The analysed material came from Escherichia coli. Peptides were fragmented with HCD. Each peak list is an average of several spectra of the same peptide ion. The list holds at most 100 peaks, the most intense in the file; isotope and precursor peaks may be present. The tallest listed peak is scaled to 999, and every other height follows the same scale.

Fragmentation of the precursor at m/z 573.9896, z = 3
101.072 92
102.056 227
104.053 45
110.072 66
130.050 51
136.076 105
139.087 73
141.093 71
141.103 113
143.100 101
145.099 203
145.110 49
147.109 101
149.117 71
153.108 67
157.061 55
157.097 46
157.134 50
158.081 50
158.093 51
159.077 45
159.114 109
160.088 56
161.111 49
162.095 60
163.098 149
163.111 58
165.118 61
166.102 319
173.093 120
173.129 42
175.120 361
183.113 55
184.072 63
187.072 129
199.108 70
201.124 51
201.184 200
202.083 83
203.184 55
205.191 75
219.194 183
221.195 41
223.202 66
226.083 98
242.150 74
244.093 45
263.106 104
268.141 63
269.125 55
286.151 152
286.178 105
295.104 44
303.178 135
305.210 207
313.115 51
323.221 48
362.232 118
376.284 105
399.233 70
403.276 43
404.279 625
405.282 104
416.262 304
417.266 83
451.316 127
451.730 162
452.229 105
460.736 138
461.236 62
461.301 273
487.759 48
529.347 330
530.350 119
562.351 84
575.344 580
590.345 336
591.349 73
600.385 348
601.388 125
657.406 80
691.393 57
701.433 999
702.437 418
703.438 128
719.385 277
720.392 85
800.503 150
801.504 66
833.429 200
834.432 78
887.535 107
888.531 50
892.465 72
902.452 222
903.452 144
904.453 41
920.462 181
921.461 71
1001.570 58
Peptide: [iTRAQ8plex]-VGEENSVTAIIQR
Confidence in the match: 99%
Calculated monoisotopic mass: 1718.9470 Da; Share of listed intensity explained: 66%; Protein's organism: Escherichia coli; Order not fixed by the main ion series: none
Explained peaks:
175.120,y1
303.178,y2
416.262,y3
529.347,y4
600.385,y5
701.433,y6
800.503,y7
887.535,y8
1001.570,y9
404.279,b1
461.301,b2
590.345,b3
719.385,b4
833.429,b5
920.462,b6
158.093,y1-NH3
286.151,y2-NH3
399.233,y3-NH3
902.452,b6-H2O
376.284,a1
562.351,a3
691.393,a4
892.465,a6
145.099,internal TA-CO
159.077,internal GE-CO
173.093,internal TA
173.129,internal VT-CO
183.113,internal VT-H2O
184.072,internal NS-H2O
187.072,internal GE
201.124,internal VT
202.083,internal NS
226.083,internal EN-H2O
242.150,internal IQ
244.093,internal EN
286.178,internal TAI
101.072,imm Q
102.056,imm E
305.210,tag ion
405.282,b1 M+1
417.266,y3 M+1
530.350,y4 M+1
591.349,b3 M+1
601.388,y5 M+1
702.437,y6 M+1
703.438,y6 M+2
720.392,b4 M+1
801.504,y7 M+1
834.432,b5 M+1
888.531,y8 M+1
903.452,b6-H2O M+1
904.453,b6-H2O M+2
921.461,b6 M+1